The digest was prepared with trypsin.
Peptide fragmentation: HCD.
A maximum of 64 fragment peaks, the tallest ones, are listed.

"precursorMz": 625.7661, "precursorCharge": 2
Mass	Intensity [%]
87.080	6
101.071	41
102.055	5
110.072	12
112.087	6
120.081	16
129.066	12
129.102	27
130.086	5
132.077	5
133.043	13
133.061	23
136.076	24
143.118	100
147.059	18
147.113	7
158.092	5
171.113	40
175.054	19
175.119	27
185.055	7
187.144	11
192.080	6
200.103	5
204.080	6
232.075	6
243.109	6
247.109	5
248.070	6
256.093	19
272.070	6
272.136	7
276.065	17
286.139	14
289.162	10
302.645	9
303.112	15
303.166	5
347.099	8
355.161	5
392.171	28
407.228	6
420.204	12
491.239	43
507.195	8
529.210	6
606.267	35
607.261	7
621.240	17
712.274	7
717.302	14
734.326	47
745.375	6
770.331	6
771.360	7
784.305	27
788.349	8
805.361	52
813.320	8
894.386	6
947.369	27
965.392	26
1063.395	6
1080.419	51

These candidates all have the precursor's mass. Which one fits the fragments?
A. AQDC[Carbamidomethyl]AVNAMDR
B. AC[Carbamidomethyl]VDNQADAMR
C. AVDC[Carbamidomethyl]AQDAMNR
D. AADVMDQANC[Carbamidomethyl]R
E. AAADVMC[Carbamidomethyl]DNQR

Final answer: C, AVDC[Carbamidomethyl]AQDAMNR. A count of matched b and y ions gives 3 for A, 3 for B, 11 for C, 1 for D and 1 for E.

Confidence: high
Fragment assignments: {"101.071": "imm. Q", "112.087": "imm. R-17", "133.043": "imm. C(cam)", "143.118": "a2", "158.092": "y1-17", "171.113": "b2", "175.119": "y1", "200.103": "internal-AQ", "204.080": "internal-C[Carbamidomethyl]A-28", "232.075": "internal-C[Carbamidomethyl]A", "248.070": "internal-DC[Carbamidomethyl]-28", "272.136": "y2-17", "276.065": "internal-DC[Carbamidomethyl]", "286.139": "b3", "289.162": "y2", "347.099": "internal-DC[Carbamidomethyl]A", "420.204": "y3", "491.239": "y4", "606.267": "y5", "717.302": "y6-17", "734.326": "y6", "805.361": "y7", "813.320": "b8-18", "965.392": "y8", "1063.395": "y9-17", "1080.419": "y9"}